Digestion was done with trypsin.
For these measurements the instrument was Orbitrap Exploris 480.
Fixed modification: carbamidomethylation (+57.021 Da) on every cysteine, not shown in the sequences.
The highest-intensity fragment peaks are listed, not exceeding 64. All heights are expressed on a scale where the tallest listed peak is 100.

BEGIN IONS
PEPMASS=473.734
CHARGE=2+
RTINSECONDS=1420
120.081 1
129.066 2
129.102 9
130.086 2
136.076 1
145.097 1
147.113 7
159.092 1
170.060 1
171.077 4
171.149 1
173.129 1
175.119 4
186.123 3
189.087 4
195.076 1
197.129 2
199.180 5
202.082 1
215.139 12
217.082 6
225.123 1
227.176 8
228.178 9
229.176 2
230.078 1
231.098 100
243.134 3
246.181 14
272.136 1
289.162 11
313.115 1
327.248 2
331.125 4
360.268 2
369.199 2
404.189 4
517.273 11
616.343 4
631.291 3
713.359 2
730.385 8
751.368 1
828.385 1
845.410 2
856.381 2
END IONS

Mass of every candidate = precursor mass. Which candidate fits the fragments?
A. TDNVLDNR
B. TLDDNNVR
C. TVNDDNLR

Answer: A

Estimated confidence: 99%
Marked peaks: {"y1+": 175.12, "a2+": 189.09, "b2+": 217.08, "y2-NH3+": 272.14, "y2+": 289.16, "b3-H2O+": 313.12, "b3+": 331.13, "y3+": 404.19, "y4+": 517.27, "y5+": 616.34, "y6-NH3+": 713.36, "y6+": 730.39, "y7-NH3+": 828.39, "y7+": 845.41}